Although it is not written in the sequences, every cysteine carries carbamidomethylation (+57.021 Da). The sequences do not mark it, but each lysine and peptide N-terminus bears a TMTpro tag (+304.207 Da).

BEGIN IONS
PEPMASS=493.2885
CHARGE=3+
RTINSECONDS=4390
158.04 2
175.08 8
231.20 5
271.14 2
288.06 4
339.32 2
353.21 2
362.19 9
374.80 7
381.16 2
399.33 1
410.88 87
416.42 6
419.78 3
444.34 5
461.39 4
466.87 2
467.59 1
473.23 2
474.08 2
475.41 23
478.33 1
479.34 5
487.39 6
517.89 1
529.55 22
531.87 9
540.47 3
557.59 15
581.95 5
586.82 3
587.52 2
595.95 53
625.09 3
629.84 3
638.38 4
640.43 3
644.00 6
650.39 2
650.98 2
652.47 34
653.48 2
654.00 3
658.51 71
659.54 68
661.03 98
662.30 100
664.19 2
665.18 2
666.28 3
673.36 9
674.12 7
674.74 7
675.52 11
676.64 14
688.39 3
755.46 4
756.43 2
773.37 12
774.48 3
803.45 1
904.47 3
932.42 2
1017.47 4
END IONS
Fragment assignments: y1 (175.08) | y3 (416.42) | y4 (529.55) | y5 (658.51) | y6 (773.37) | y7 (904.47) | b1 (461.39) | b4++ (410.88) | b5++ (475.41) | b6++ (531.87) | b7++ (595.95) | b8++ (652.47) | b2-NH3 (557.59) | y6 iso1 (774.48)
Likeliest peptide: RLMDELQLR - 99%
Elemental formula: C57[13C]7H113N17[15N]2O18S | Bonds covered: 8 of 8 | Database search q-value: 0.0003 | Protein's organism: Mus musculus | Neutral mass: 1476.844 Da | Order not shown by the fragments: none

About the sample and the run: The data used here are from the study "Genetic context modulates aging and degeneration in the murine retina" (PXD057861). The sample was prepared from Mus musculus. Sample conditions: material: retina; mixed conditions: nine mouse strains at 4, 12 and 18 months, both sexes, plus pooled carrier channel. Proteins were cut into peptides with trypsin. These are CID spectra acquired on Orbitrap Eclipse. Fragment masses are of low resolution, good to about 0.5 m/z.